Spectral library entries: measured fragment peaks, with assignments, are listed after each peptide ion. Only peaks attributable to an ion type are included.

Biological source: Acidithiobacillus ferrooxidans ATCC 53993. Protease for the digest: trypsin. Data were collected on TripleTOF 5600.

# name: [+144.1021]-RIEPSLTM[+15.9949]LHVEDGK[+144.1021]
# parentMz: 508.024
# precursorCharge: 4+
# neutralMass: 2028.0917
110.07 31 <imm H>
291.22 100 <y1>
348.24 49 <y2>
543.35 16 <b3>
592.31 47 <y4>
691.38 35 <y5>
709.41 18 <b5-18>
727.42 18 <b5>
923.51 21 <y7-18>
$$$$
Assignment confidence: confident, 99%

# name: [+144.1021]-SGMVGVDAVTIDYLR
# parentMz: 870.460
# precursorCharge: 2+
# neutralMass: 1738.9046
175.12 13 <y1>
232.14 20 <b1>
289.17 13 <b2>
392.21 53 <a3>
420.20 83 <b3>
451.26 65 <y3>
519.27 40 <b4>
576.30 43 <b5>
675.36 32 <b6>
780.43 33 <y6>
861.44 36 <prec-18^2>
879.50 13 <y7>
950.52 79 <y8>
960.48 17 <b9>
1043.51 10 <b10-18>
1065.56 56 <y9>
1164.63 21 <y10>
1221.64 100 <y11>
1289.64 14 <b12>
1320.71 61 <y12>
1508.76 37 <y14>
$$$$
Assignment confidence: confident, 99%

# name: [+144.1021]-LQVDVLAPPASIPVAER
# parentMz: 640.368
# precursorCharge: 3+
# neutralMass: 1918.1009
175.12 34 <y1>
230.20 22 <a1>
258.19 26 <b1>
386.25 36 <b2>
485.32 30 <b3>
571.32 65 <y5>
600.34 100 <b4>
699.41 68 <b5>
771.43 39 <y7>
812.49 29 <b6>
842.46 35 <y8>
939.52 68 <y9>
1036.57 34 <y10>
$$$$
Assignment confidence: confident, 99%

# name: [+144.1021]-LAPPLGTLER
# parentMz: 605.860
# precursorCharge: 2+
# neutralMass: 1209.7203
175.12 17 <y1>
211.14 4 <int(PL)>
230.20 19 <a1>
258.20 28 <b1>
266.15 5 <int(APP)>
287.13 6 <y2-17>
301.23 7 <a2>
308.20 7 <int(PPL)>
329.23 13 <b2>
365.22 10 <int(PPLG)>
369.21 10 <int(PLGT)>
393.23 9 <y7^2>
466.26 7 <int(PPLGT)>
482.29 5 <int(PLGTL)>
518.29 5 <y4>
558.30 7 <y5-17>
575.30 20 <y5>
688.39 20 <y6>
768.42 11 <y7-17>
785.45 74 <y7>
864.50 8 <y8-18>
865.47 29 <y8-17>
882.50 19 <y8>
935.52 12 <y9-18>
936.51 5 <y9-17>
953.53 100 <y9>
1210.72 38 <prec>
$$$$
Assignment confidence: confident, 99%